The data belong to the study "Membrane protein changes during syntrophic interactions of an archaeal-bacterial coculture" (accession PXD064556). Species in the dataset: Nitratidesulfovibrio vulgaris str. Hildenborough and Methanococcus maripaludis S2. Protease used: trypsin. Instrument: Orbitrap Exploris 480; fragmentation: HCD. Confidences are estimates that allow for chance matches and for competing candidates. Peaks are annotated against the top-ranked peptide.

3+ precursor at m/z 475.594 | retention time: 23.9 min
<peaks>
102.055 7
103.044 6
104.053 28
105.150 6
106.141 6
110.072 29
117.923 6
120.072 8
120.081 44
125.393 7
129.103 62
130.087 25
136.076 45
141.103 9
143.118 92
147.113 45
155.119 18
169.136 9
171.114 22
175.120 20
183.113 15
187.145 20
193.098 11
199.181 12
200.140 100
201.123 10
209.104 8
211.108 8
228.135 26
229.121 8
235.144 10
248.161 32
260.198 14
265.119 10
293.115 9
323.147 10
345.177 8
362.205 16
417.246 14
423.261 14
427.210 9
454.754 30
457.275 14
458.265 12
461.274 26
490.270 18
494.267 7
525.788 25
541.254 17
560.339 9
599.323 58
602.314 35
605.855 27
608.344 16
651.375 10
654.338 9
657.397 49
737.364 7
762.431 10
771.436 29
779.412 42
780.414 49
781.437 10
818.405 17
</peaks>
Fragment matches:
  200.140 a2
  129.103 y1-H2O
  599.323 y11++
  657.397 y6
  147.113 y1
  120.081 imm(F)
  454.754 y8++
  110.072 imm(H)
  771.436 y7
  228.135 b2
  461.274 y4
  525.788 y10++
  130.087 y1-NH3
  490.270 y9++
  260.198 y2
  323.147 int. AHN
  560.339 y5
  427.210 int. FAAH
  654.338 b6
  211.108 b2-NH3
Putative peptide: NIFAAHNPVSNLK
Estimated confidence: 99%
PTMs: none
Chemical formula: C64H101N19O18
Explained intensity: 45%
Taxon: Methanococcus maripaludis
Residues the ladder does not order: N1-I2, S10-N11